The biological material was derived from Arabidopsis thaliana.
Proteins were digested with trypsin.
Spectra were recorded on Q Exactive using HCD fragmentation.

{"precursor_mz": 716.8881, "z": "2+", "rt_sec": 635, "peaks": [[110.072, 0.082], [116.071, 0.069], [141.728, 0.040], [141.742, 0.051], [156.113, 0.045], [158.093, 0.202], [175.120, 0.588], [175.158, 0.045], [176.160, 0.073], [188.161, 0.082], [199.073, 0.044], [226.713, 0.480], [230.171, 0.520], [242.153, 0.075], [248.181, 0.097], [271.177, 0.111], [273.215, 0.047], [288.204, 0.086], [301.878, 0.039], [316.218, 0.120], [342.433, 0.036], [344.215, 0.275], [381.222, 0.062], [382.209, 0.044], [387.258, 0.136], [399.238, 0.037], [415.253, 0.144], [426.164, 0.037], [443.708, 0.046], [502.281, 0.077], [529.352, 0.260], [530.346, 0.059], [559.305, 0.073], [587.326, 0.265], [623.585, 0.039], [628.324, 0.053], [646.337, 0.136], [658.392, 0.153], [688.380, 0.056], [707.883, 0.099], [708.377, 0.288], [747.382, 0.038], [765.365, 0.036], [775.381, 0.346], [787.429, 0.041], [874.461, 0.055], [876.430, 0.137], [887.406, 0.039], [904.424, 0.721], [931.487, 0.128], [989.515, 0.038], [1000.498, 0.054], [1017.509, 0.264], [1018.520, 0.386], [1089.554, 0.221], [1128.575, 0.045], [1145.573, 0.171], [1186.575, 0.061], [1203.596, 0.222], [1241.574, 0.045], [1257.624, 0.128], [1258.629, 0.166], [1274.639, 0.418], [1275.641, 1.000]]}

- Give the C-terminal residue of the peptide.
  Arginine (R).

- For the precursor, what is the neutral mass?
  The m/z less the proton mass (1.00728), all multiplied by 2, is 1431.762 Da.

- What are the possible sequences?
  1. [TMT6plex]-NASGSEEIQLR, 0.99

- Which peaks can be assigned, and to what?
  {"175.120": "y1", "288.204": "y2", "529.352": "y4", "658.392": "y5", "787.429": "y6", "874.461": "y7", "931.487": "y8", "1018.520": "y9", "1089.554": "y10", "344.215": "b1", "415.253": "b2", "502.281": "b3", "559.305": "b4", "646.337": "b5", "775.381": "b6", "904.424": "b7", "1017.509": "b8", "1145.573": "b9", "158.093": "y1-NH3", "271.177": "y2-NH3", "399.238": "y3-NH3", "628.324": "b5-H2O", "887.406": "b7-NH3", "316.218": "a1", "387.258": "a2", "747.382": "a6", "876.430": "a7", "989.515": "a8", "707.883": "p-H2O^2", "708.377": "p-NH3^2", "242.153": "int. IQ", "230.171": "cleaved tag", "530.346": "y4 13C"}

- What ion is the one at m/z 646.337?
  The annotation at m/z 646.337 is b5, which stands for the first 5 residues (NASGS), charge 1+.

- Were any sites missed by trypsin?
  Count: 0.

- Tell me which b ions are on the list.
  b1, b2, b3, b4, b5, b6, b7, b8 and b9.